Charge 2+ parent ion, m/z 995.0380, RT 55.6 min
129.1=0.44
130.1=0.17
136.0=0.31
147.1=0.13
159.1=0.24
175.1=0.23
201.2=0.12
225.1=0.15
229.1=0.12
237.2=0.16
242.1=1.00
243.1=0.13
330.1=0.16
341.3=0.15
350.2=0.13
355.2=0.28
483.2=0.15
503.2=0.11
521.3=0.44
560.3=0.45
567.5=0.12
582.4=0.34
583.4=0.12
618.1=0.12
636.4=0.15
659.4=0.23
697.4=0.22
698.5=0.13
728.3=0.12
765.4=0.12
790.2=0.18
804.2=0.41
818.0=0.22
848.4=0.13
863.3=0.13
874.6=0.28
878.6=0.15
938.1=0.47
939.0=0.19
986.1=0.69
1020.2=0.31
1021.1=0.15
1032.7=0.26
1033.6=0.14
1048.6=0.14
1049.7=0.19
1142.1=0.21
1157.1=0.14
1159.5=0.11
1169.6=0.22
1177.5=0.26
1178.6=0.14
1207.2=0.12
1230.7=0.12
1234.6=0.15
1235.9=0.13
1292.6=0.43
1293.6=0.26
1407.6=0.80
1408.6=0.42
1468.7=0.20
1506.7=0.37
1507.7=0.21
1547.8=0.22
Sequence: LQIKVN[Deamidated]DEGIIEDARFK - confident, 99%
Mods: deamidation on N6; Precursor error: +1.8 ppm; Intensity explained: 55%; Backbone bonds with an ion: 12 of 16; Stretches of unproven order: L1-Q2, G9-I10, A14-F16
Explained peaks: {"242.1": "b2", "1407.6": "y12", "986.1": "prec-H2O^2+", "521.3": "y4", "129.1": "y1-H2O", "1292.6": "y11", "1408.6": "y12 isotope", "1506.7": "y13", "582.4": "b5", "874.6": "y15^2+", "355.2": "b3", "1293.6": "y11 isotope", "1177.5": "y10", "697.4": "b6", "818.0": "y14^2+", "1507.7": "y13 isotope", "1468.7": "b13", "225.1": "b2-NH3", "483.2": "b4", "878.6": "y7", "636.4": "y5", "1048.6": "y9", "1178.6": "y10 isotope", "698.5": "b6 isotope", "147.1": "y1", "583.4": "b5 isotope", "765.4": "y6", "503.2": "y4-H2O"}

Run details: The protease here was trypsin. Mass spectrometer Orbitrap Fusion, fragmentation HCD. Fragment tolerance: 0.5 m/z.